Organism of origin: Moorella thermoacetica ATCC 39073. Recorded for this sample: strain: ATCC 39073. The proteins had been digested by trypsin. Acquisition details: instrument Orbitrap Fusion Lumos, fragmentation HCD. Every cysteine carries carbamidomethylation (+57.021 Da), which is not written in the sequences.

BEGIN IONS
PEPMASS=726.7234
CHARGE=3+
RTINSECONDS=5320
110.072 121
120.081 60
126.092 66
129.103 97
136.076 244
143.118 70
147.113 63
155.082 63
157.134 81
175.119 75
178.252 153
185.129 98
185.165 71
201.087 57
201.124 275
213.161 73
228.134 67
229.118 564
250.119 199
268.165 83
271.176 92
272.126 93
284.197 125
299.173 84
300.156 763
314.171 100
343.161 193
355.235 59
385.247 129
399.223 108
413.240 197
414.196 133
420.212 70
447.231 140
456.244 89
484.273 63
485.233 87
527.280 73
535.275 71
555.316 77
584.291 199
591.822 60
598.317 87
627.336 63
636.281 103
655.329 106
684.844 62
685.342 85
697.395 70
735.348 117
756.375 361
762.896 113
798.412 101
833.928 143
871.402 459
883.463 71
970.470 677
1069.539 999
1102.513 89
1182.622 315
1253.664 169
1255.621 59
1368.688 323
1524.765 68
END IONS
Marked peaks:
175.119	y_1 +R
447.231	y_4 +GQS
584.291	y_5 +H
655.329	y_6 +A
756.375	y_7 +T
871.402	y_8 +D
970.470	y_9 +V
1069.539	y_10 +V
535.275	y_10^2
1182.622	y_11 +I
591.822	y_11^2
1253.664	y_12 +A
627.336	y_12^2
1368.688	y_13 +D
684.844	y_13^2
1524.765	y_15 +GV
762.896	y_15^2
798.412	y_16^2 +A
833.928	y_17^2 +A
883.463	y_18^2 +V
229.118	b_2 +VE
300.156	b_3 +A
413.240	b_4 +L
201.124	a_2
385.247	a_4
157.134	internal-AL-CO
185.129	internal-AL
185.165	internal-LV-CO
201.087	internal-EA
213.161	internal-LV
228.134	internal-AGV
272.126	internal-GVD
284.197	internal-ALV
299.173	internal-VAAG
314.171	internal-EAL
343.161	internal-AGVD
355.235	internal-ALVA
399.223	internal-VDAI
110.072	immonium H
685.342	y_13^2 13C
Leading candidate: VEALVAAGVDAIVVDTAHGQSR
Estimated probability: 0.50
Lower-ranked matches: VEALVAAGVDALVVDTAHGQSR [0.50]